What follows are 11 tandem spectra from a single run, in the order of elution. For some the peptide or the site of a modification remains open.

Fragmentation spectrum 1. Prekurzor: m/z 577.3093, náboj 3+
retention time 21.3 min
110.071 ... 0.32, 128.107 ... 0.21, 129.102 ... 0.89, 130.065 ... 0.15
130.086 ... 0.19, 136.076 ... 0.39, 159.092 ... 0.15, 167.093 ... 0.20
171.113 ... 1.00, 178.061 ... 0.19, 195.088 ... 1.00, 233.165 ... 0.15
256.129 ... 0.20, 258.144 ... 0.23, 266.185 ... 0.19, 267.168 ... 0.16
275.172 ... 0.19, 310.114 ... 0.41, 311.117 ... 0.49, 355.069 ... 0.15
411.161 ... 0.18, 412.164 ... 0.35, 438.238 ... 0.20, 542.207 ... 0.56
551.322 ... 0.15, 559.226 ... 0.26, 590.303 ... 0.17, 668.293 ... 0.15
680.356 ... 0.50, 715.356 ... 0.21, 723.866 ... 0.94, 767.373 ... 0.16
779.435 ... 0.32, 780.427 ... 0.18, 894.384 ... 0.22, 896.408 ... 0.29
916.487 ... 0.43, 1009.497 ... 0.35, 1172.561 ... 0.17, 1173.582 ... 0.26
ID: [Acetyl]-LKSSVEQHVELYQK
Conf.: 0.85
Other possibilities: LK[Acetyl]SSVEQHVELYQK (0.05)
Formula: C77H124N20O25 | From protein: Transforming growth factor beta-1 proprotein (Tgfb1, P04202) | Residues the ladder does not order: L1-K2, S3-V5, E6-Q7, Q13-K14
Matched peaks (first sequence): {"imm. H": 110.071, "a1": 128.107, "y1-H2O": 129.102, "y1-NH3": 130.086, "imm. Y": 136.076, "y2-NH3": 258.144, "b2-H2O": 266.185, "b2-NH3": 267.168, "y2": 275.172, "y3": 438.238, "y4": 551.322, "b10++": 590.303, "y5": 680.356, "y12-NH3++": 715.356, "y12++": 723.866, "y6": 779.435, "y7": 916.487, "y9": 1173.582}

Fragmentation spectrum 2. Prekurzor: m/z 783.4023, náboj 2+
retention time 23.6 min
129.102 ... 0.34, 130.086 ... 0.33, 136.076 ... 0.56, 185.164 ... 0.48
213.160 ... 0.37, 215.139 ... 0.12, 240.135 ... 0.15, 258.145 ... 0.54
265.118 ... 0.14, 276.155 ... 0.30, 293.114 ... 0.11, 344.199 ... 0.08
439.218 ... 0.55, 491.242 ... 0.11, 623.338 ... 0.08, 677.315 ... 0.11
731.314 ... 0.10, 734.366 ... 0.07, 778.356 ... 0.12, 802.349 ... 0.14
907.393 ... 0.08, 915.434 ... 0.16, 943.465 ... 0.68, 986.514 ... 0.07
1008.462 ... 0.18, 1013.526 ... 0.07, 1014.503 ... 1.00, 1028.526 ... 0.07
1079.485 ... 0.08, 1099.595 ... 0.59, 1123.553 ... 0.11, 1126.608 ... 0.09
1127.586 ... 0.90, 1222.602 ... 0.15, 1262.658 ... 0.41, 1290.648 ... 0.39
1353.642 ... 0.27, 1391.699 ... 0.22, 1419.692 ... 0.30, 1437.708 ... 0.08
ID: VLMVDRNN[Deamidated]AIYEK
Conf.: 0.85
Other possibilities: VLMVDRN[Deamidated]NAIYEK (0.10)
Formula: C68H112N18O22S | From protein: Transforming growth factor beta-1 proprotein (Tgfb1, P04202) | Residues the ladder does not order: V1-L2, V4-N8
Matched peaks (first sequence): {"y1-H2O": 129.102, "y1-NH3": 130.086, "imm. Y": 136.076, "a2": 185.164, "b2": 213.160, "y2-H2O": 258.145, "YE-CO internal": 265.118, "y2": 276.155, "YE internal": 293.114, "b3": 344.199, "y3": 439.218, "y5": 623.338, "b8": 943.465, "a9": 986.514, "b9": 1014.503, "a10": 1099.595, "b10": 1127.586, "y10": 1222.602, "a11": 1262.658, "b11": 1290.648, "y11": 1353.642, "a12": 1391.699, "b12": 1419.692}

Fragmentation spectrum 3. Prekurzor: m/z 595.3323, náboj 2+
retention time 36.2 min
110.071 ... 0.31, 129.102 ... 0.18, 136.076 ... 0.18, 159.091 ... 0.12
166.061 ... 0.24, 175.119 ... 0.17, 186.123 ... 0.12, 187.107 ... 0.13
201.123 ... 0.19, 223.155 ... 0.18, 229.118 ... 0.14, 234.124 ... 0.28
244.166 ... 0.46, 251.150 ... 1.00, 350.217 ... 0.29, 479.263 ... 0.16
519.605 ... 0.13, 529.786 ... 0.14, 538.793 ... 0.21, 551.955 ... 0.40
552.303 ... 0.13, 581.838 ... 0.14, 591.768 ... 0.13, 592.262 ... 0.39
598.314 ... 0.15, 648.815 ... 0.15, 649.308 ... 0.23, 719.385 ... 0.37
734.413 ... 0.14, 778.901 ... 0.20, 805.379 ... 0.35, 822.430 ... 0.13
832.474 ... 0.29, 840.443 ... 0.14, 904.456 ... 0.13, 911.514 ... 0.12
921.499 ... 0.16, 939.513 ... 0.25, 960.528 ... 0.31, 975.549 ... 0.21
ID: LHVEIN[Ammonia-loss]GISPK
Conf.: 0.70
Matched peaks: {"imm. H": 110.071, "y1-H2O": 129.102, "a2": 223.155, "y2": 244.166, "b2": 251.150, "b3": 350.217, "b4": 479.263, "y10-H2O++": 529.786, "y10++": 538.793, "y6": 598.314, "y8-H2O": 822.430, "y8": 840.443, "y9-H2O": 921.499, "y9": 939.513}

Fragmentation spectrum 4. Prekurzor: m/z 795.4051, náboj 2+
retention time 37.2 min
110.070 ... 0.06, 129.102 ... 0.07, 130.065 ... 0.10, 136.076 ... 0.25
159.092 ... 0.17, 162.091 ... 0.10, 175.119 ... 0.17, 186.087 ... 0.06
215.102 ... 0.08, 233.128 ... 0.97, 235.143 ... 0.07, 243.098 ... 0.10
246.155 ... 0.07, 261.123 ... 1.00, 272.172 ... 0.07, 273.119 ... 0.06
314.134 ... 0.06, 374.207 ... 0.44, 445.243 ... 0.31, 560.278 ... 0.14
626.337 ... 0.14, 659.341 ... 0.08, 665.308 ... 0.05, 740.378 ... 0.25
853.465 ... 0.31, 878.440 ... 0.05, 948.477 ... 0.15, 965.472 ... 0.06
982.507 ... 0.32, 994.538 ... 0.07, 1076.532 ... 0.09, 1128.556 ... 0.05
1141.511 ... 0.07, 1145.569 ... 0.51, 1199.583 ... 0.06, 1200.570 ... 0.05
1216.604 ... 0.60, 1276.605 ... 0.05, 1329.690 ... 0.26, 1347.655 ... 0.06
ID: [Delta:H(2)C(2)]-AYIAYELNSVQHR
Conf.: 0.85
From protein: Acetyl-CoA carboxylase 1 (Acaca, Q5SWU9) | Residues the ladder does not order: A1-Y2, S9-H12
Matched peaks: {"imm. H": 110.070, "imm. Y": 136.076, "y1": 175.119, "a2": 233.128, "b2": 261.123, "b3": 374.207, "b4": 445.243, "y5": 626.337, "y6": 740.378, "y7": 853.465, "y8-NH3": 965.472, "y8": 982.507, "y9": 1145.569, "y10-NH3": 1199.583, "y10": 1216.604, "y11": 1329.690}

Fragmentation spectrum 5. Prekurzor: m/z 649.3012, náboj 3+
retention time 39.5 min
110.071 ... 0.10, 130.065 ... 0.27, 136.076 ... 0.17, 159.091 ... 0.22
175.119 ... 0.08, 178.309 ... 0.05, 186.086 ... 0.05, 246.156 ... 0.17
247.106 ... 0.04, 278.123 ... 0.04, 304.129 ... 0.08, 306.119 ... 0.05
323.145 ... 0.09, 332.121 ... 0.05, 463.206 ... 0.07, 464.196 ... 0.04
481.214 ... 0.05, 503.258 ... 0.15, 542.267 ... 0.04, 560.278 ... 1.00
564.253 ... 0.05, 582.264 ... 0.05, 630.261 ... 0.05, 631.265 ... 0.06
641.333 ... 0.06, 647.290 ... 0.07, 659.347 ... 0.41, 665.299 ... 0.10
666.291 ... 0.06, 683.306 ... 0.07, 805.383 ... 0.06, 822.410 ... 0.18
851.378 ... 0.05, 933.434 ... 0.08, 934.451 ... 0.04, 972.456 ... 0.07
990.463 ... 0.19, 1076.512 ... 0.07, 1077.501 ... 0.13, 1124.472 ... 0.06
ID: NAHSATTWSGQ[Ammonia-loss]YVGGAEAR
Conf.: 0.75
Matched peaks: {"imm. H": 110.071, "imm. Y": 136.076, "imm. W": 159.091, "y1": 175.119, "b2": 186.086, "y2": 246.156, "b3-NH3": 306.119, "b3": 323.145, "GQ[Ammonia-loss]Y internal": 332.121, "b5-H2O": 463.206, "b5": 481.214, "y5": 503.258, "y6-H2O": 542.267, "y6": 560.278, "b6-H2O": 564.253, "b6": 582.264, "y7-H2O": 641.333, "y7": 659.347, "b7-H2O": 665.299, "b7-NH3": 666.291, "b7": 683.306, "y8-NH3": 805.383, "y8": 822.410, "b8-H2O": 851.378, "y9": 933.434, "y10-H2O": 972.456, "y10": 990.463, "y11": 1077.501, "b11": 1124.472}

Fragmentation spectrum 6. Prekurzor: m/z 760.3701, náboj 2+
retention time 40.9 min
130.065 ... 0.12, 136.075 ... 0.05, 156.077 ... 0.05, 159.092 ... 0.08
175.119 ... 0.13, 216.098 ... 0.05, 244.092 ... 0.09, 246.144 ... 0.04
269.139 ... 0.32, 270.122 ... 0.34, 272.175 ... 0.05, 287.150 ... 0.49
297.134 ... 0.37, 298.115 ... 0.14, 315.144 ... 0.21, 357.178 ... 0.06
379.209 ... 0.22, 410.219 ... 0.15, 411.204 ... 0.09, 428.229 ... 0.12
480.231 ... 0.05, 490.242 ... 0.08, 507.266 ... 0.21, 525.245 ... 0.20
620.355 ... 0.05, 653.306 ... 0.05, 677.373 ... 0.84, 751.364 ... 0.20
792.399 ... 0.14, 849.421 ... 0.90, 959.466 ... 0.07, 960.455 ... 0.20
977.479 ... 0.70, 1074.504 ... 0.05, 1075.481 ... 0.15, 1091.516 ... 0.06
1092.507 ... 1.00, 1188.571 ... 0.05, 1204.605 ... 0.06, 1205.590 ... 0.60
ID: QWLN[Deamidated]QGDGIQGFR
Conf.: 0.99
Formula: C67H98N20O21 | From protein: Transforming growth factor beta-1 proprotein (Tgfb1, P04202) | Residues the ladder does not order: Q1-W2, G11-F12
Matched peaks: {"imm. W": 159.092, "y1": 175.119, "N[Deamidated]Q-CO internal": 216.098, "N[Deamidated]Q internal": 244.092, "a2": 287.150, "b2-H2O": 297.134, "b2-NH3": 298.115, "b2": 315.144, "LN[Deamidated]Q internal": 357.178, "y3": 379.209, "b3-H2O": 410.219, "b3-NH3": 411.204, "b3": 428.229, "y4-NH3": 490.242, "y4": 507.266, "b4-H2O": 525.245, "y5": 620.355, "b5-H2O": 653.306, "y6": 677.373, "prec-H2O++": 751.364, "y7": 792.399, "y8": 849.421, "y9-H2O": 959.466, "y9-NH3": 960.455, "y9": 977.479, "y10-H2O": 1074.504, "y10-NH3": 1075.481, "y10": 1092.507, "y11-NH3": 1188.571, "y11": 1205.590}

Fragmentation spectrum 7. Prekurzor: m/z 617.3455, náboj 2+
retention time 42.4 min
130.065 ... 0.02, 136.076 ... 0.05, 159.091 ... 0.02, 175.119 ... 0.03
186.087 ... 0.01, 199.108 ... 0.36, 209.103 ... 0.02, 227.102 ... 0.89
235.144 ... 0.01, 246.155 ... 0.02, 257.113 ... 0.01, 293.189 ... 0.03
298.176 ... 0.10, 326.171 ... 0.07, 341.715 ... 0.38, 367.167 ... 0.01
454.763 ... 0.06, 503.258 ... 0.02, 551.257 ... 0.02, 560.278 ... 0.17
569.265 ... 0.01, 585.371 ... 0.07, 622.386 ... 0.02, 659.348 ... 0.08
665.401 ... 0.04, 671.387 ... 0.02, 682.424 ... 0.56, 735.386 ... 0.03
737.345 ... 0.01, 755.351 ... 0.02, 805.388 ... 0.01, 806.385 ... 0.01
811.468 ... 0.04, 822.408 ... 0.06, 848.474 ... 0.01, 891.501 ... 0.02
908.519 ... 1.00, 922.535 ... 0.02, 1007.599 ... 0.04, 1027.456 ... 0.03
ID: [Delta:H(2)C(2)]-EAVPEPPLLSR
Conf.: 0.85
From protein: Transforming growth factor beta-1 proprotein (Tgfb1, P04202) | Residues the ladder does not order: E1-A2, P7-S10
Matched peaks: {"y1": 175.119, "a2": 199.108, "b2": 227.102, "y5++": 293.189, "a3": 298.176, "b3": 326.171, "y6++": 341.715, "y8++": 454.763, "y5": 585.371, "y6-NH3": 665.401, "y6": 682.424, "y7": 811.468, "y8-NH3": 891.501, "y8": 908.519}

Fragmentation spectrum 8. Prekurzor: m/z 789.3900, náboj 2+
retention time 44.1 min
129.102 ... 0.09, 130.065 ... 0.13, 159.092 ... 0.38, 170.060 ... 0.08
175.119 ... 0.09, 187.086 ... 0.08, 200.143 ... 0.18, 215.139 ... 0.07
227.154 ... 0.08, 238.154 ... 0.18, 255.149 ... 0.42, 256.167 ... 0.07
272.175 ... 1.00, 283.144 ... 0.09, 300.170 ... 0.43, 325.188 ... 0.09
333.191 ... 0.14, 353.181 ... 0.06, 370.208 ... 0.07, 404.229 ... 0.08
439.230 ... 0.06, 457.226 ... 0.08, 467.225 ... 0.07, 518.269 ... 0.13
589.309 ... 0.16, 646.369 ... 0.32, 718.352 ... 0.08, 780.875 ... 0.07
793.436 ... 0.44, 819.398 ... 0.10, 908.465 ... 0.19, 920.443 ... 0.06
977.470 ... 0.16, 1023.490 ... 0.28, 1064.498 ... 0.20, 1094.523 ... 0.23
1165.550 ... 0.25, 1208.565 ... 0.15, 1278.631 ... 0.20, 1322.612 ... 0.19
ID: [Formyl]-KVNNADDFPNLFR
Conf.: 0.60
Other possibilities: K[Formyl]VNNADDFPNLFR (0.15)
Matched peaks (first sequence): {"a1": 129.102, "y1": 175.119, "b2-H2O": 238.154, "b2": 256.167, "PNL internal": 325.188, "b3-NH3": 353.181, "b3": 370.208, "b4-NH3": 467.225, "y5": 646.369, "prec-NH3++": 780.875, "y6": 793.436, "y7": 908.465, "y8": 1023.490, "y9": 1094.523, "y10": 1208.565, "y11": 1322.612}

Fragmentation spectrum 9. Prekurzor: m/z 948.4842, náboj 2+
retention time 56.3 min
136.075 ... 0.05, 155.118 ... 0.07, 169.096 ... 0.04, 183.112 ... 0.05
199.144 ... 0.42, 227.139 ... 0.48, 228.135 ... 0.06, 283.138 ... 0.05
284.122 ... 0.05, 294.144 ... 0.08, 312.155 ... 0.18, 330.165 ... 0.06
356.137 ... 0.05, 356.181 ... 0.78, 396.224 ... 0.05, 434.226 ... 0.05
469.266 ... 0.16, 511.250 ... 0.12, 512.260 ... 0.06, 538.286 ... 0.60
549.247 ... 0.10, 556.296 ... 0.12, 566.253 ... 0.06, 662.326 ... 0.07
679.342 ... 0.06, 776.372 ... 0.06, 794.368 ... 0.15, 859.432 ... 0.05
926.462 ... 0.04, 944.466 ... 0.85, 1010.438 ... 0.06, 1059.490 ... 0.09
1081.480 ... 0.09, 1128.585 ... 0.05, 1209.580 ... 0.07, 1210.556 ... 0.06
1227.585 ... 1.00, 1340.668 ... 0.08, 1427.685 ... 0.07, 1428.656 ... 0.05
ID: [Delta:H(2)C(2)]-TVELSIPADPANLDSEAK
Conf.: 0.85
From protein: Acetyl-CoA carboxylase 1 (Acaca, Q5SWU9) | Residues the ladder does not order: T1-V2, P7-A8, P10-A11, S15-K18
Matched peaks: {"PA internal": 169.096, "a2": 199.144, "b2": 227.139, "NL internal": 228.135, "PAN internal": 283.138, "PAD internal": 284.122, "y3-NH3": 330.165, "b3": 356.181, "PANL internal": 396.224, "y4": 434.226, "b4": 469.266, "PANLD internal": 511.250, "b5-H2O": 538.286, "y5": 549.247, "b5": 556.296, "PADPAN internal": 566.253, "y6": 662.326, "y7": 776.372, "y9-H2O": 926.462, "y9": 944.466, "y10": 1059.490, "y12-H2O": 1209.580, "y12-NH3": 1210.556, "y12": 1227.585, "y13": 1340.668, "y14": 1427.685}

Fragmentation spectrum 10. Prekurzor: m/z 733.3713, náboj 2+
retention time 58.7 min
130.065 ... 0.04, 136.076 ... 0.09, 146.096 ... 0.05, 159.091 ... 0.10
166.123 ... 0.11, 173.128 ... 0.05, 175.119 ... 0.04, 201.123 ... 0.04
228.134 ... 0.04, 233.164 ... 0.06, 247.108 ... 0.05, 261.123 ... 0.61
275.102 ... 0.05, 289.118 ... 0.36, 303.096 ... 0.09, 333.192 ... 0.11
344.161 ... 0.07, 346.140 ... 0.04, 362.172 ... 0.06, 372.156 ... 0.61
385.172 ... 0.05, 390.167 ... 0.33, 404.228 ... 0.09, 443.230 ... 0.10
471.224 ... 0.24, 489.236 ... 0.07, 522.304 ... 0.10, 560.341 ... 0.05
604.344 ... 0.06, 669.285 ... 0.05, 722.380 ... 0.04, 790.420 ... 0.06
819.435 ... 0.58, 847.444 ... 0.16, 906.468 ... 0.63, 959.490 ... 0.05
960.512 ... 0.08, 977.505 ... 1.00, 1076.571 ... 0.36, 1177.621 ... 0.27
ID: [Delta:H(2)C(2)]-DFTVASPAEFVTR
Conf.: 0.80
Matched peaks: {"TV-CO internal": 173.128, "y1": 175.119, "TV internal": 201.123, "a2": 261.123, "b2": 289.118, "a3": 362.172, "b3-H2O": 372.156, "SPAE internal": 385.172, "b3": 390.167, "b4-H2O": 471.224, "b4": 489.236, "y4": 522.304, "y6": 722.380, "y7": 819.435, "y8": 906.468, "y9-H2O": 959.490, "y9": 977.505, "y10": 1076.571, "y11": 1177.621}

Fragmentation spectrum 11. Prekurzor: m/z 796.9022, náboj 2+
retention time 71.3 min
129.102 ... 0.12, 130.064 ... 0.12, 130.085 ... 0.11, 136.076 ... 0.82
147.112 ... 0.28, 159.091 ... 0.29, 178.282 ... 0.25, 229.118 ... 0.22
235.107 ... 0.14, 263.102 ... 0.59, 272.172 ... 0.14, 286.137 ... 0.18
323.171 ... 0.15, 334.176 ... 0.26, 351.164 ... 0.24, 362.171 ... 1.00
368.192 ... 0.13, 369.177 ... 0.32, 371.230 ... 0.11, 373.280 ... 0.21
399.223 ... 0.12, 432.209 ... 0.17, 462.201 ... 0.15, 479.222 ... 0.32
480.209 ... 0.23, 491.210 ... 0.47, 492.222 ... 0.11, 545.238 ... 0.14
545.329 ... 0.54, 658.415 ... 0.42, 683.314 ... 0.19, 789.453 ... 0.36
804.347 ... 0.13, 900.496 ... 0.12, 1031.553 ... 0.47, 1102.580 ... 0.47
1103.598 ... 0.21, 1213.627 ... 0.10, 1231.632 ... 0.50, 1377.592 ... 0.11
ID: [Formyl]-AYVEANQMLGDLIK
Conf.: 0.90
Formula: C70H113N17O23S | Residues the ladder does not order: A1-Y2, N6-Q7, G10-D11
Matched peaks: {"y1-H2O": 129.102, "y1-NH3": 130.085, "imm. Y": 136.076, "y1": 147.112, "VE internal": 229.118, "a2": 235.107, "b2": 263.102, "LGD internal": 286.137, "a3": 334.176, "b3": 362.171, "y3": 373.280, "LGDL internal": 399.223, "b4": 491.210, "y5": 545.329, "y6": 658.415, "y7": 789.453, "b7": 804.347, "y9": 1031.553, "y10": 1102.580, "y11-H2O": 1213.627, "y11": 1231.632}

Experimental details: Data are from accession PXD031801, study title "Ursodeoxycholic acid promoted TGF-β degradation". The sample is from Mus musculus. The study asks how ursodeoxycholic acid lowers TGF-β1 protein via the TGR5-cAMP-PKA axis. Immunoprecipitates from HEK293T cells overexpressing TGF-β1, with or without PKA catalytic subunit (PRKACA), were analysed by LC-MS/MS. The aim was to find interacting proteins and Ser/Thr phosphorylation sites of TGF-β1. Enzymatic digestion was performed using trypsin. Instrument: Orbitrap Fusion Lumos (fragmentation by HCD).